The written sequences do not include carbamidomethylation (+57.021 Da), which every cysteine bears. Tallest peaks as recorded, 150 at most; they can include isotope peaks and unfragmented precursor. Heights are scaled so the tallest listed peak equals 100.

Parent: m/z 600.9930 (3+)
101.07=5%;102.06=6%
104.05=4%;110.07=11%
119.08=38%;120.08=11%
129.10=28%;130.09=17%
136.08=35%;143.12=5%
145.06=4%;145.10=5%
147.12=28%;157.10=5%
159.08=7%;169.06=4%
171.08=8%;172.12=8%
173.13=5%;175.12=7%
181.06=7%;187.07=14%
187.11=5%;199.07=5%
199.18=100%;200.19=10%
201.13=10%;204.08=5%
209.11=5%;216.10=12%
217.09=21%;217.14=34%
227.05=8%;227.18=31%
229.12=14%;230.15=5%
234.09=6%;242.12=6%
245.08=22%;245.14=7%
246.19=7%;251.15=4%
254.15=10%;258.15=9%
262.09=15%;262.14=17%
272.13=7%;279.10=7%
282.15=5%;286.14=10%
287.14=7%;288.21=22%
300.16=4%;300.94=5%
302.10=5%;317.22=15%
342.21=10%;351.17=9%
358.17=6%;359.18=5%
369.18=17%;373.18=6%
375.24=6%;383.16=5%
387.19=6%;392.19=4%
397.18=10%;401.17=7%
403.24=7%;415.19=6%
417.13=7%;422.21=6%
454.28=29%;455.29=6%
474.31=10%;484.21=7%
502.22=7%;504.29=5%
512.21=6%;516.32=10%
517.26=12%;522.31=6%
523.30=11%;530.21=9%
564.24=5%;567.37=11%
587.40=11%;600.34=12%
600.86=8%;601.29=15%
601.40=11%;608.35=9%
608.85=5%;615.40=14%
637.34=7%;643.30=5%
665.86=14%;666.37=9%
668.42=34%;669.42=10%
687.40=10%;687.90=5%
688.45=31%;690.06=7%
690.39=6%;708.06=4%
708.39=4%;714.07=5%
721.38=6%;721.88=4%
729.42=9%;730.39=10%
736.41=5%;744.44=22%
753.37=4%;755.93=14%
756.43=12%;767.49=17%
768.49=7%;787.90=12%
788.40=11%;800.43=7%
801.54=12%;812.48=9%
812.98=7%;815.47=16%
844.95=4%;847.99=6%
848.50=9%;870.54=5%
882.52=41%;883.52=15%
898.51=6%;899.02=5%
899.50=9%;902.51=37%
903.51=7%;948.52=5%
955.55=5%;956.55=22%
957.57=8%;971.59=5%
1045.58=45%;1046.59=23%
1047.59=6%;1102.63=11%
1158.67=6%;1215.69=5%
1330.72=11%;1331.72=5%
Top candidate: ILDEN[+0.9840]GLYDVTIHAVK [almost certain, 99%]
Calculated mass: 1799.9305 Da | Intensity explained: 42% | Cleavages seen: 14 of 15
Peaks accounted for:
147.12	y1
246.19	y2
317.22	y3
454.28	y4
567.37	y5
668.42	y6
767.49	y7
882.52	y8
1045.58	y9
523.30	y9^2+
1158.67	y10
1215.69	y11
608.35	y11^2+
1330.72	y12
665.86	y12^2+
730.39	y13^2+
787.90	y14^2+
227.18	b2
342.21	b3
643.30	b6
129.10	y1-H2O
130.09	y1-NH3
375.24	y7-H2O^2+
721.38	y13-H2O^2+
199.18	a2
286.14	int N[+0.9840]GL
302.10	int EN[+0.9840]G
358.17	int LDE
392.19	int LYD
415.19	int EN[+0.9840]GL
417.13	int DEN[+0.9840]G
102.06	Imm-E
110.07	Imm-H
136.08	Imm-Y
200.19	a2 M+1
455.29	y4 M+1
608.85	y11^2+ M+1
666.37	y12^2+ M+1
669.42	y6 M+1
721.88	y13-H2O^2+ M+1
768.49	y7 M+1
788.40	y14^2+ M+1
883.52	y8 M+1
1046.59	y9 M+1
1047.59	y9 M+2
1331.72	y12 M+1

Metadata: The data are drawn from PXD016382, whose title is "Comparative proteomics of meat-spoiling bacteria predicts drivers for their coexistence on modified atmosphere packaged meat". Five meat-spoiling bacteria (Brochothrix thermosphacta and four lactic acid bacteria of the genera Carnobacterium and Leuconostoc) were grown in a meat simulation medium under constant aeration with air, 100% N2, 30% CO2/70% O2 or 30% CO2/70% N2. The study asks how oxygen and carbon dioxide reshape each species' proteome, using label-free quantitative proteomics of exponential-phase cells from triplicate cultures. Recorded for this sample: material: bacterial cells; medium: meat simulation medium; time: exponential growth phase. Digestion was done with trypsin. Instrument used: Q Exactive HF-X. Fragmentation used: HCD.